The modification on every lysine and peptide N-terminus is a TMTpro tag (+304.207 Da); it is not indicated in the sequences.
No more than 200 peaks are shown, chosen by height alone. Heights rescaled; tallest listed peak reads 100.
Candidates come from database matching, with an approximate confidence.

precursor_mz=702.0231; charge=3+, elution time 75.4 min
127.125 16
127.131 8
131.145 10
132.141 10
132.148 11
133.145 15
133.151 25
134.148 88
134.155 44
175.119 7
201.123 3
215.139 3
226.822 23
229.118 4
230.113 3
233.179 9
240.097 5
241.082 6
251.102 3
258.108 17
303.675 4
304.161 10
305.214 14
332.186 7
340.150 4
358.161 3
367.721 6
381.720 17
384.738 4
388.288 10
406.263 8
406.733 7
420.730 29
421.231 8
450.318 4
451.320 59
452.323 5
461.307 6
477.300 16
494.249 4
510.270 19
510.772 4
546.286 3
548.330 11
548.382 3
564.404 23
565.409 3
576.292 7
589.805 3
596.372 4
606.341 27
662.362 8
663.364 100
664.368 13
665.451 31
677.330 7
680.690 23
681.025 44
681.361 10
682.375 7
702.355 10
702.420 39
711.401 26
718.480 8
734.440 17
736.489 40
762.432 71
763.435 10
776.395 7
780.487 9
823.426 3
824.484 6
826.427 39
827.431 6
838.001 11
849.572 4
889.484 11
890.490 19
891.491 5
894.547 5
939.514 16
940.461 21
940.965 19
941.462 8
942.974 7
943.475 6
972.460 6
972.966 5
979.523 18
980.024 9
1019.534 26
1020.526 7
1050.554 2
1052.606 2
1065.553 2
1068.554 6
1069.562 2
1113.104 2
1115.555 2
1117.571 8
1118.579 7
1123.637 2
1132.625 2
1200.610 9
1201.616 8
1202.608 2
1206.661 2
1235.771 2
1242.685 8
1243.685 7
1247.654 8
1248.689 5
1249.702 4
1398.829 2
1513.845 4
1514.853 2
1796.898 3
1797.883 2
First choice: RYTDM[Oxidation]PMLVMLEER
Estimated probability: 85%
Alternative assignments: RYTDMPM[Oxidation]LVMLEER 5%
PTMs: oxidation on M5; Monoisotopic mass: 2103.0487 Da; Precursor mass error: -0.6 ppm; Explained intensity: 30%; Backbone bonds with an ion: 8 of 13; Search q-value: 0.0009; Precursor neutral mass: 2103.047 Da
Fragment assignments for the leading candidate: tag reporter 127.125, tag reporter 127.131, tag reporter 131.145, tag reporter 132.141, tag reporter 132.148, tag reporter 133.145, tag reporter 133.151, tag reporter 134.148, tag reporter 134.155, y1 175.119, y2 304.161, intact tag 305.214, b4^2+ 420.730, b4^2+ isotope 421.231, b5^2+ 494.249, y4 546.286, y5 677.330, p-CH4SO^3+ 680.690, p-CH4SO^3+ isotope 681.025, p-CH4SO^3+ 2nd isotope 681.361, y6 776.395, b4-NH3 823.426, y7 889.484, y9 1117.571, y9 isotope 1118.579, y10-CH4SO 1200.610, y10-CH4SO isotope 1201.616

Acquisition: Digestion was done with trypsin. Acquisition instrument: Orbitrap Fusion Lumos.